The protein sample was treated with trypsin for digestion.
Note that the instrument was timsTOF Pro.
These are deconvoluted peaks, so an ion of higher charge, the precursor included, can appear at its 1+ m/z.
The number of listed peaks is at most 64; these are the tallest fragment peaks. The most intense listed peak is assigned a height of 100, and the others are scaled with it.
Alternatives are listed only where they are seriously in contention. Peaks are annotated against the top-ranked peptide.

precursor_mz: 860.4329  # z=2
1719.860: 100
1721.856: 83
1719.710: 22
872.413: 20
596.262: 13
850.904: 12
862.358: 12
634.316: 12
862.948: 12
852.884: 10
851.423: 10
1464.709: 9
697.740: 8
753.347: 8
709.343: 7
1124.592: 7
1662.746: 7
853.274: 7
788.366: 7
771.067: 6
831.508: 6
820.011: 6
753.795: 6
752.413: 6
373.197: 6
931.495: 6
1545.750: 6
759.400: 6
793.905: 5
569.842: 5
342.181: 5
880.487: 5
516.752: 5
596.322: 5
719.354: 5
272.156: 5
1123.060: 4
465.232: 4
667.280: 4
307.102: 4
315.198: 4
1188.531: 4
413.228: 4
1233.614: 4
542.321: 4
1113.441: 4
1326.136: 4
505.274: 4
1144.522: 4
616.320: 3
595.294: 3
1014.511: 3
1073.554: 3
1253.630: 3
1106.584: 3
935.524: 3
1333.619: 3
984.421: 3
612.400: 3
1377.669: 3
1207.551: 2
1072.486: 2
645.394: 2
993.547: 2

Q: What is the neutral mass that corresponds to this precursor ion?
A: Using (m/z − 1.00728) × 2, the mass is 1718.851 Da.

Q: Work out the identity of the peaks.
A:
  596.262 y4
  709.343 y5
  872.413 y6
  1233.614 y8
  1377.669 y10
  1464.709 y11
  634.316 b7
  1124.592 b10
  1253.630 b11
  1545.750 b13
  616.320 b7-H2O
  1106.584 b10-H2O
  851.423 parent-H2O²⁺
  1719.860 parent

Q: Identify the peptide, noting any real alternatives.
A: ALASSGFK(+86.04)YLEYER (confidence 90%)

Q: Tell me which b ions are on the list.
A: b7, b10, b11 and b13.

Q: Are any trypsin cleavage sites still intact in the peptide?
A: No, none.